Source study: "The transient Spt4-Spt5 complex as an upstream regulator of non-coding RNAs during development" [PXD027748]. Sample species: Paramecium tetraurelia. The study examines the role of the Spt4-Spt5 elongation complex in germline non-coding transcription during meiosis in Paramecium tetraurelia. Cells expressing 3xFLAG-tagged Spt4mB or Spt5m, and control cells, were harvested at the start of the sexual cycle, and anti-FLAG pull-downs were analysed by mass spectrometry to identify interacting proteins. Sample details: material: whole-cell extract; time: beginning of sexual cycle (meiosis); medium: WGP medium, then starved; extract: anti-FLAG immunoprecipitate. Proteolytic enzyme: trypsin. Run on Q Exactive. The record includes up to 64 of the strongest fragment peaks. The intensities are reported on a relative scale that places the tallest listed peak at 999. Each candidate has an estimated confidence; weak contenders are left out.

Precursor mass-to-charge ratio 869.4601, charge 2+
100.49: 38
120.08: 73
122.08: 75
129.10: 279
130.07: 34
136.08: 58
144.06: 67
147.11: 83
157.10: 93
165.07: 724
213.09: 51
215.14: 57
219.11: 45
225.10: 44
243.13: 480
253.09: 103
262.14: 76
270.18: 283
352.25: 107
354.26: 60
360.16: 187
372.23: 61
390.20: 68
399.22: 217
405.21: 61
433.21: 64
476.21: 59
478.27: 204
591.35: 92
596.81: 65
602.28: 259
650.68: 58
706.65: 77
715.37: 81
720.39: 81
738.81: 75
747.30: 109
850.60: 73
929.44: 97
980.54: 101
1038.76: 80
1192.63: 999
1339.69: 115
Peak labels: 120.08 [imm F] | 129.10 [a2] | 147.11 [y1] | 157.10 [b2] | 213.09 [PD internal] | 215.14 [IE-CO internal] | 243.13 [IE internal] | 270.18 [b3] | 360.16 [FPD internal] | 390.20 [IEF internal] | 399.22 [b4] | 478.27 [y4] | 591.35 [y5] | 596.81 [y10²⁺] | 602.28 [PDFLE internal] | 715.37 [PDFLEL internal] | 720.39 [y6] | 980.54 [y8] | 1192.63 [y10] | 1339.69 [y11]
Leading candidate: GVIEFPDFLELMTVK
Conf.: 0.99
Mods: none
Calculated mass: 1736.9059 Da
Mass error: -0.1 ppm
Share of listed intensity explained: 63%
Order taken from the database: G1-V2, P6-D7, F8-L9, M12-V14